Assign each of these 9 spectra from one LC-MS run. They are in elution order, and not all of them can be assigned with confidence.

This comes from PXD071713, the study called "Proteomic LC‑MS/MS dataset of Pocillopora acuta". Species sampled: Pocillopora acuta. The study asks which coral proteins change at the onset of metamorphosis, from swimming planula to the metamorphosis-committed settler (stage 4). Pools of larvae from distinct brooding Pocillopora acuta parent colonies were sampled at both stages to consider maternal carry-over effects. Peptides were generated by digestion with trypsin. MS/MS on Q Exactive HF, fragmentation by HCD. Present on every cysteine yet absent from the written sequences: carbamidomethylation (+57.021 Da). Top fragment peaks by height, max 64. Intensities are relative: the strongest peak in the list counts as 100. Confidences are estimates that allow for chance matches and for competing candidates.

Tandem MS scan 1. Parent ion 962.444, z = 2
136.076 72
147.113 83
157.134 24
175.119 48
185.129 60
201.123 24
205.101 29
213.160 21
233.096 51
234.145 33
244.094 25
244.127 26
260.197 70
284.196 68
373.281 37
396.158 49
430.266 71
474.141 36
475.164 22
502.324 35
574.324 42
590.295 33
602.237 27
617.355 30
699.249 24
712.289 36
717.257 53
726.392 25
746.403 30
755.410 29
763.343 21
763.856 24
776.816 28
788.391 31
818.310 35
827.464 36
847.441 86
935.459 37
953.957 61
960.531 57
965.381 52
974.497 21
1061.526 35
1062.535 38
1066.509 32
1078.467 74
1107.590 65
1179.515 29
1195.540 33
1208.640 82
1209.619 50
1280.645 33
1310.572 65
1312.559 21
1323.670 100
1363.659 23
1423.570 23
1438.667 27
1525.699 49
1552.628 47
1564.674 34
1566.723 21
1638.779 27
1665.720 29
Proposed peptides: no confident match
Precursor neutral mass: 1922.873 Da
A peptide near this m/z would explain some peaks: TMYVM(ox)AFSM(ox)GPVGSPVSK (2+, m/z 960.95): 147.113 -> y1 | 233.096 -> b2 | 234.145 -> y2 | 396.158 -> b3 | 430.266 -> y4 | 827.464 -> y9 | 974.497 -> y10 | 1061.526 -> y11

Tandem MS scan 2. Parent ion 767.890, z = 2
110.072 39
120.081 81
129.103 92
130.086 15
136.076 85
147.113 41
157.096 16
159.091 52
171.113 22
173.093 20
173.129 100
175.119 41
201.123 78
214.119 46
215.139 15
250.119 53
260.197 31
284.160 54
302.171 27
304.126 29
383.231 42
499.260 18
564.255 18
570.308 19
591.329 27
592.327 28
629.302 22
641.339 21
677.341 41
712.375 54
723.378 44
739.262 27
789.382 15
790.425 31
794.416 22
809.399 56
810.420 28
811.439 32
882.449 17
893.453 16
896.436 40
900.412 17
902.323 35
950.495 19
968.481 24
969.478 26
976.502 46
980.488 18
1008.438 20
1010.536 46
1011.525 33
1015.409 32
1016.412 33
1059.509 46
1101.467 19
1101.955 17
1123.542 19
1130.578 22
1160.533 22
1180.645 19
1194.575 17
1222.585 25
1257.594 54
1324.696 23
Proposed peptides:
  GGVVNQEDLYEALK, 0.75
Precursor neutral mass: 1533.765 Da
Interpreted peaks:
110.072 39 n/a
120.081 81 n/a
129.103 92 y1-H2O
130.086 15 y1-NH3
136.076 85 imm(Y)
147.113 41 y1
157.096 16 n/a
159.091 52 n/a
171.113 22 n/a
173.093 20 n/a
173.129 100 n/a
175.119 41 n/a
201.123 78 n/a
214.119 46 b3
215.139 15 n/a
250.119 53 n/a
260.197 31 y2
284.160 54 n/a
302.171 27 n/a
304.126 29 n/a
383.231 42 n/a
499.260 18 n/a
564.255 18 n/a
570.308 19 n/a
591.329 27 n/a
592.327 28 n/a
629.302 22 n/a
641.339 21 n/a
677.341 41 n/a
712.375 54 n/a
723.378 44 n/a
739.262 27 n/a
789.382 15 n/a
790.425 31 n/a
794.416 22 n/a
809.399 56 n/a
810.420 28 n/a
811.439 32 n/a
882.449 17 n/a
893.453 16 n/a
896.436 40 n/a
900.412 17 n/a
902.323 35 n/a
950.495 19 n/a
968.481 24 n/a
969.478 26 n/a
976.502 46 n/a
980.488 18 y8
1008.438 20 n/a
1010.536 46 n/a
1011.525 33 n/a
1015.409 32 n/a
1016.412 33 n/a
1059.509 46 n/a
1101.467 19 n/a
1101.955 17 n/a
1123.542 19 n/a
1130.578 22 n/a
1160.533 22 n/a
1180.645 19 n/a
1194.575 17 n/a
1222.585 25 y10
1257.594 54 n/a
1324.696 23 n/a

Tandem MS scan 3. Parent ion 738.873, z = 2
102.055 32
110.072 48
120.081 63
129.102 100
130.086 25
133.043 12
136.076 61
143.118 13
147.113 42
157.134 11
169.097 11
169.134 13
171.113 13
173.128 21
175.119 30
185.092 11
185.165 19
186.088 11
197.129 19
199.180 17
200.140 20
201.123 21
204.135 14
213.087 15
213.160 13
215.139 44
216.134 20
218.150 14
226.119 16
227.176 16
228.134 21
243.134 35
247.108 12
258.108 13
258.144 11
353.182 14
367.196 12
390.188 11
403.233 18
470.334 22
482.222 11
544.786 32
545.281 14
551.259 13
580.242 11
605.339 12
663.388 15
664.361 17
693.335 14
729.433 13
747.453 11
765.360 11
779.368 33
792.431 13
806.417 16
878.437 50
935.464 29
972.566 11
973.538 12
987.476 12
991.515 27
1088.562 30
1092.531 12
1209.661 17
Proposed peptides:
  LEEGIELLCSTGR, 0.90
Elemental formula: C61H105N17O23S; Calculated mass: 1475.7290 Da; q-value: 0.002; Precursor neutral mass: 1475.731 Da
Interpreted peaks:
102.055 32 imm(E)
110.072 48 n/a
120.081 63 n/a
129.102 100 n/a
130.086 25 n/a
133.043 12 imm(C(cam))
136.076 61 n/a
143.118 13 n/a
147.113 42 n/a
157.134 11 n/a
169.097 11 n/a
169.134 13 n/a
171.113 13 n/a
173.128 21 n/a
175.119 30 y1
185.092 11 n/a
185.165 19 n/a
186.088 11 n/a
197.129 19 n/a
199.180 17 n/a
200.140 20 n/a
201.123 21 n/a
204.135 14 n/a
213.087 15 n/a
213.160 13 n/a
215.139 44 a2
216.134 20 n/a
218.150 14 n/a
226.119 16 n/a
227.176 16 n/a
228.134 21 n/a
243.134 35 b2
247.108 12 n/a
258.108 13 n/a
258.144 11 n/a
353.182 14 n/a
367.196 12 n/a
390.188 11 n/a
403.233 18 n/a
470.334 22 n/a
482.222 11 n/a
544.786 32 n/a
545.281 14 n/a
551.259 13 n/a
580.242 11 n/a
605.339 12 n/a
663.388 15 n/a
664.361 17 n/a
693.335 14 y6
729.433 13 n/a
747.453 11 n/a
765.360 11 n/a
779.368 33 n/a
792.431 13 n/a
806.417 16 y7
878.437 50 n/a
935.464 29 y8
972.566 11 n/a
973.538 12 n/a
987.476 12 n/a
991.515 27 n/a
1088.562 30 n/a
1092.531 12 n/a
1209.661 17 n/a
Further peaks fit a co-eluting peptide: LGEHNIDVLEGNEQFINAAK (3+, m/z 737.71): 147.113 -> y1 | 171.113 -> b2 | 218.150 -> y2 | 403.233 -> y4 | 551.259 -> b5 | 779.368 -> b7 | 878.437 -> b8 | 991.515 -> b9

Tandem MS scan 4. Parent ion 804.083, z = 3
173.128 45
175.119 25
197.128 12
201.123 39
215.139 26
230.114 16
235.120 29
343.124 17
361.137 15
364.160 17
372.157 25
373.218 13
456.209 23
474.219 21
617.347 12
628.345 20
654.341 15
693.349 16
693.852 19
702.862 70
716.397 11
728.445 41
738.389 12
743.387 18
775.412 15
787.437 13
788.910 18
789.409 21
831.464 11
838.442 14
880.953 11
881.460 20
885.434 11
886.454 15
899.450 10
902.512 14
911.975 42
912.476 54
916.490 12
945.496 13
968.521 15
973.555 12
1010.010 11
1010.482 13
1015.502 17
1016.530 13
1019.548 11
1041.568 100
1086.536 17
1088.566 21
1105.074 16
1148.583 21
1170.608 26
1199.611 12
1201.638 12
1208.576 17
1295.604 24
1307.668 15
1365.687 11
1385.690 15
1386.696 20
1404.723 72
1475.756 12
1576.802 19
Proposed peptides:
  ISGDTIFVTAPHEPTDGIIGVNR picked at isotope +1, 0.90
Elemental formula: C106H169N29O35; Calculated mass: 2408.2336 Da; Precursor neutral mass: 2409.227 Da (M+1 peak)
Interpreted peaks:
173.128 45 a2
175.119 25 y1
197.128 12 internal TI-H2O
201.123 39 b2
215.139 26 internal TI
230.114 16 n/a
235.120 29 internal PH
343.124 17 n/a
361.137 15 internal SGDT
364.160 17 internal PHE
372.157 25 n/a
373.218 13 n/a
456.209 23 b5-H2O
474.219 21 b5
617.347 12 n/a
628.345 20 n/a
654.341 15 y12++
693.349 16 n/a
693.852 19 y13-H2O++
702.862 70 y13++
716.397 11 n/a
728.445 41 y7
738.389 12 y14++
743.387 18 n/a
775.412 15 n/a
787.437 13 n/a
788.910 18 y15++
789.409 21 y15++ M+1
831.464 11 n/a
838.442 14 y16++
880.953 11 n/a
881.460 20 n/a
885.434 11 n/a
886.454 15 n/a
899.450 10 n/a
902.512 14 n/a
911.975 42 y17++
912.476 54 y17++ M+1
916.490 12 b9-H2O
945.496 13 n/a
968.521 15 y18++
973.555 12 n/a
1010.010 11 n/a
1010.482 13 n/a
1015.502 17 n/a
1016.530 13 n/a
1019.548 11 n/a
1041.568 100 y10
1086.536 17 n/a
1088.566 21 n/a
1105.074 16 y21++
1148.583 21 y22++
1170.608 26 y11
1199.611 12 n/a
1201.638 12 n/a
1208.576 17 n/a
1295.604 24 n/a
1307.668 15 y12
1365.687 11 n/a
1385.690 15 n/a
1386.696 20 y13-H2O
1404.723 72 y13
1475.756 12 y14
1576.802 19 y15

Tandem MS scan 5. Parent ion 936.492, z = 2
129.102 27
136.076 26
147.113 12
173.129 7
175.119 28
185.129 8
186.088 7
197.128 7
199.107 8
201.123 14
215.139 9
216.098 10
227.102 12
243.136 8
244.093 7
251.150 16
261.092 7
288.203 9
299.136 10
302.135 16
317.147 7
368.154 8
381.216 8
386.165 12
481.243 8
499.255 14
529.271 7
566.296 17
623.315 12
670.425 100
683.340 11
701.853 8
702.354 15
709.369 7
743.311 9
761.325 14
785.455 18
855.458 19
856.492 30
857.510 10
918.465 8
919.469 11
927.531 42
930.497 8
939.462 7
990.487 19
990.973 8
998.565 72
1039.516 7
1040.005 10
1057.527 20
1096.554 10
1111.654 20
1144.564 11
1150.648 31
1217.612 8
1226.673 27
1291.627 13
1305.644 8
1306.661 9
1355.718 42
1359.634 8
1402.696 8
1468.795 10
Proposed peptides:
  KPLCNEKVEKELPCK, 0.25
Precursor neutral mass: 1870.969 Da
Interpreted peaks:
129.102 27 y1-H2O
136.076 26 n/a
147.113 12 y1
173.129 7 n/a
175.119 28 n/a
185.129 8 n/a
186.088 7 n/a
197.128 7 n/a
199.107 8 n/a
201.123 14 n/a
215.139 9 n/a
216.098 10 n/a
227.102 12 n/a
243.136 8 n/a
244.093 7 n/a
251.150 16 n/a
261.092 7 n/a
288.203 9 n/a
299.136 10 n/a
302.135 16 n/a
317.147 7 n/a
368.154 8 n/a
381.216 8 n/a
386.165 12 n/a
481.243 8 n/a
499.255 14 n/a
529.271 7 n/a
566.296 17 n/a
623.315 12 n/a
670.425 100 n/a
683.340 11 n/a
701.853 8 n/a
702.354 15 n/a
709.369 7 n/a
743.311 9 n/a
761.325 14 n/a
785.455 18 n/a
855.458 19 n/a
856.492 30 n/a
857.510 10 n/a
918.465 8 n/a
919.469 11 n/a
927.531 42 n/a
930.497 8 n/a
939.462 7 n/a
990.487 19 n/a
990.973 8 n/a
998.565 72 n/a
1039.516 7 n/a
1040.005 10 n/a
1057.527 20 n/a
1096.554 10 n/a
1111.654 20 n/a
1144.564 11 n/a
1150.648 31 n/a
1217.612 8 n/a
1226.673 27 b10
1291.627 13 n/a
1305.644 8 n/a
1306.661 9 n/a
1355.718 42 b11
1359.634 8 n/a
1402.696 8 n/a
1468.795 10 b12

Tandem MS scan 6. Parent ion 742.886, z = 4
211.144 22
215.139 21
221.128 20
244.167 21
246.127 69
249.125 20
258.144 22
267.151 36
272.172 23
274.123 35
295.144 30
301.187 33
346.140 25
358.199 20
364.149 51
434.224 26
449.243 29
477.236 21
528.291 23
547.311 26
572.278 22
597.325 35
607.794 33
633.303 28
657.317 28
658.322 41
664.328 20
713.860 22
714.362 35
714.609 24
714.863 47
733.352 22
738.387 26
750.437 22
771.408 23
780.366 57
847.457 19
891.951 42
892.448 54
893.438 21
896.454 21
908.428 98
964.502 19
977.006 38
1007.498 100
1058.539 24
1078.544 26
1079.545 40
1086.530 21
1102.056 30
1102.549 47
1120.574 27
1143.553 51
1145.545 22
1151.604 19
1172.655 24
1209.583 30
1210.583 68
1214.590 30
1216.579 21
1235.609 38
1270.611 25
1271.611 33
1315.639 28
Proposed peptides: unknown
Precursor neutral mass: 2967.515 Da

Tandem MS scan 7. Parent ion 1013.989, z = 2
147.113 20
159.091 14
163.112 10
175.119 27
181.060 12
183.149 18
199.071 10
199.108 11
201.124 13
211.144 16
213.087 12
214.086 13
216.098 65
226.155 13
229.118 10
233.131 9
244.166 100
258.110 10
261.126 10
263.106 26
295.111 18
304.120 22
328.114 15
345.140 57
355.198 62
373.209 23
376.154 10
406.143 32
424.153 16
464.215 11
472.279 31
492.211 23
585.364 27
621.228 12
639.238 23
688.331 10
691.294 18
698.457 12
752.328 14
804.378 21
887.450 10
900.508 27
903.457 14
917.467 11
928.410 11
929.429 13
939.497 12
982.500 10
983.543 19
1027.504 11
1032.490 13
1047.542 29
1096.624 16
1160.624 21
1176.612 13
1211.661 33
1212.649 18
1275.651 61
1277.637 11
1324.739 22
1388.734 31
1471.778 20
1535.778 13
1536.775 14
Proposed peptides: unknown
Precursor neutral mass: 2025.963 Da

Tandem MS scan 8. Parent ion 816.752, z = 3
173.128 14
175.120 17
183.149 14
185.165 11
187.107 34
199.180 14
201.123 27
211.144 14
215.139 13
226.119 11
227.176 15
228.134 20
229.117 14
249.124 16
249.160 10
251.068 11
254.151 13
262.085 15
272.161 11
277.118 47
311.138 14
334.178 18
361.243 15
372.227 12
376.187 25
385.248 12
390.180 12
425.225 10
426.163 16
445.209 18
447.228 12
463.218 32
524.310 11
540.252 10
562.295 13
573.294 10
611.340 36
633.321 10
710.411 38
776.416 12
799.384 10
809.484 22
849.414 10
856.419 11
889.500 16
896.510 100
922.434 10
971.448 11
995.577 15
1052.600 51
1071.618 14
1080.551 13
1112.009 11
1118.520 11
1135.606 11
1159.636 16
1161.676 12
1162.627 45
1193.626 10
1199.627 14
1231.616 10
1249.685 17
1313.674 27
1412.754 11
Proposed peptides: unidentified
Precursor neutral mass: 2447.234 Da
A peptide near this m/z would explain some peaks: SVFEVASSDLVNM(ox)GVSVVSYTIK (3+, m/z 816.42): 187.107 -> b2 | 334.178 -> b3 | 361.243 -> y3 | 463.218 -> b4 | 524.310 -> y4 | 611.340 -> y5 | 633.321 -> b6 | 710.411 -> y6 | 896.510 -> y8 | 995.577 -> y9 | 1052.600 -> y10 | 1199.627 -> y11 | 1313.674 -> y12 | 1412.754 -> y13

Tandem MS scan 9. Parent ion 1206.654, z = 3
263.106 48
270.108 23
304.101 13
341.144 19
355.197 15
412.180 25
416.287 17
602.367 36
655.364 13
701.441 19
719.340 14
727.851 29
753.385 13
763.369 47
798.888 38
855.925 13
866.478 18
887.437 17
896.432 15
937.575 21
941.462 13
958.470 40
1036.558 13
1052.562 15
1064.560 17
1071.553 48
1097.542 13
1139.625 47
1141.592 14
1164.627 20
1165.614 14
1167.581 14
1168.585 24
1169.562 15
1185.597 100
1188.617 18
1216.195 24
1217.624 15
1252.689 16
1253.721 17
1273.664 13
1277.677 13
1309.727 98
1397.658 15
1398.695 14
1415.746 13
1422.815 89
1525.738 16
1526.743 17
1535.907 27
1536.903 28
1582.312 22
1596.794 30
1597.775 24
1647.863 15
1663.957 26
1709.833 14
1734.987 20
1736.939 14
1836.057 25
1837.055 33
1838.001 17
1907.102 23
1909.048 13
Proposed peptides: none found
Precursor neutral mass: 3616.940 Da
A peptide near this m/z would explain some peaks: LPSGLGCTTALNPDGAALATAQILGLSDHVVWGIVK (3+, m/z 1205.98): 355.197 -> b4 | 416.287 -> y4 | 602.367 -> y5 | 958.470 -> b10 | 1071.553 -> b11 | 1139.625 -> y10 | 1185.597 -> b12 | 1309.727 -> y12 | 1422.815 -> y13 | 1525.738 -> b16 | 1663.957 -> y15 | 1734.987 -> y16